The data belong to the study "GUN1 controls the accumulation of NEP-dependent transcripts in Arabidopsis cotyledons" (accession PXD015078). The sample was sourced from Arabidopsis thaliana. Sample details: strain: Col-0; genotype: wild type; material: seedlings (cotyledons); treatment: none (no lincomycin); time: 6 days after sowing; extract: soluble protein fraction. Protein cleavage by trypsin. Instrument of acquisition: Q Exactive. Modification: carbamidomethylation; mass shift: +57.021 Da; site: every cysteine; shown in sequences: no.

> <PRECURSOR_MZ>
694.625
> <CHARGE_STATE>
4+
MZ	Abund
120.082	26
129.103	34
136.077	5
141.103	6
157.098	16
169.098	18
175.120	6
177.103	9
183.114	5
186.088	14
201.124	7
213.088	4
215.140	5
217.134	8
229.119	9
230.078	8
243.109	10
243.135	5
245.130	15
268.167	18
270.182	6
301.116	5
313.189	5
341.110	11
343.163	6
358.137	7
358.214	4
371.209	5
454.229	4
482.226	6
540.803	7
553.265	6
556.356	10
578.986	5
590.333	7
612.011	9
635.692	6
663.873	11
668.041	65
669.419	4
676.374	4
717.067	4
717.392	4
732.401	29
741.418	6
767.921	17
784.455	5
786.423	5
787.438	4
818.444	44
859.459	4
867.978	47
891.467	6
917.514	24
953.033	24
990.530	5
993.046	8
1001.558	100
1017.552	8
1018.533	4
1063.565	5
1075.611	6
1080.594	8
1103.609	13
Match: GVLDNAGFPAVVTAHFVPIEGQQRPR (confident, 99%)
PTMs: none
Formula: C125H195N37O35
Matched intensity: 86%
Bond coverage: 16 of 25
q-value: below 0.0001
From protein: Trafficking protein particle complex subunit (TRAPPC5, Q9FGU1)
Residues: 150-175
Species: Arabidopsis thaliana
Measured neutral mass: 2774.471 Da
Order not shown by the fragments: G1-V2, D4-A6, P18-E20, G21-P25
Explained peaks:
175.120	y1
741.418	y6
371.209	y6²⁺
1080.594	y9
540.803	y9²⁺
590.333	y10²⁺
663.873	y11²⁺
732.401	y12²⁺
767.921	y13²⁺
818.444	y14²⁺
867.978	y15²⁺
578.986	y15³⁺
917.514	y16²⁺
612.011	y16³⁺
953.033	y17²⁺
635.692	y17³⁺
1001.558	y18²⁺
668.041	y18³⁺
717.067	y19³⁺
1103.609	y20²⁺
157.098	b2
270.182	b3
1063.565	y9-NH3
859.459	y15-NH3²⁺
993.046	y18-NH3²⁺
482.226	b5-NH3
553.265	b6-NH3
129.103	a2
141.103	PA-CO internal
169.098	PA internal
183.114	VT-H2O internal
186.088	NA internal
201.124	VT internal
215.140	IE-CO internal
217.134	FP-CO internal
229.119	LD internal
230.078	DN internal
243.109	NAG internal
243.135	IE internal
245.130	FP internal
268.167	PAV internal
301.116	DNA internal
343.163	LDN internal
358.137	DNAG internal
120.082	imm. F